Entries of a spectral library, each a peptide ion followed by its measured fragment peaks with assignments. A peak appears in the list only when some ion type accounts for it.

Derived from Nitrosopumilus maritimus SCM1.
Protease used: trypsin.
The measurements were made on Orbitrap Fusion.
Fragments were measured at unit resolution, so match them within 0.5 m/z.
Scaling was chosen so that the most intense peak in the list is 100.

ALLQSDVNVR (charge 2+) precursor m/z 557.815
157.1 [30.44] a2 or y1-18
175.1 [16.56] y1
185.1 [49.19] b2
409.3 [14.95] b4-17
487.3 [25.73] y4
548.8 [9.16] p-18^2+
602.3 [12.58] y5
689.4 [100.00] y6
690.4 [18.97] y6 13C
817.5 [76.27] y7
818.5 [25.86] y7 13C
930.6 [35.25] y8
931.5 [13.84] y8 13C
Conf.: high